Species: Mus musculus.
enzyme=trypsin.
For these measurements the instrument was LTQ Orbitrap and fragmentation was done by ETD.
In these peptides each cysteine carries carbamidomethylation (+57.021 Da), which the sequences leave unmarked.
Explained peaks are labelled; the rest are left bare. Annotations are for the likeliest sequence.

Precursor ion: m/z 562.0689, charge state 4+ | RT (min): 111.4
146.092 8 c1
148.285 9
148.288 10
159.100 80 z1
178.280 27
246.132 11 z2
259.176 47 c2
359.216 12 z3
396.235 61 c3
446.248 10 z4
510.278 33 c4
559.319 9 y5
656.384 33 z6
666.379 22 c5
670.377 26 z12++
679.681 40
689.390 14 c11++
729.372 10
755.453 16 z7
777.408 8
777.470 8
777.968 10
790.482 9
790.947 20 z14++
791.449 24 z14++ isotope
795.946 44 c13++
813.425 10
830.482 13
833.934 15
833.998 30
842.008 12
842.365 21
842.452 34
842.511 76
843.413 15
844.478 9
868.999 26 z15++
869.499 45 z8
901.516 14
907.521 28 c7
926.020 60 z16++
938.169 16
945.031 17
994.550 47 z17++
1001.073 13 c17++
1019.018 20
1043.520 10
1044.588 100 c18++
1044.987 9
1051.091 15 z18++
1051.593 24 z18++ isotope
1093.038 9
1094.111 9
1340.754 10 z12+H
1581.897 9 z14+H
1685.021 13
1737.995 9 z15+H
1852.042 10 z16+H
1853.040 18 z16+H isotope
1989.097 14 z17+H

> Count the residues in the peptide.
19 residues in total.

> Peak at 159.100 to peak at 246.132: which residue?
The spacing of 87.032 matches serine (S), whose residue mass is 87.032.

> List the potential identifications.
1. QLHNRQIYPPINVLPSLSR: 99%

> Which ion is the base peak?
The ion at m/z 1044.588 is c18++, corresponding to the first 18 residues (QLHNRQIYPPINVLPSLS), charge 2+.

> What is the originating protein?
V-type proton ATPase subunit B, brain isoform (Atp6v1b2, P62814), residues 382 to 400.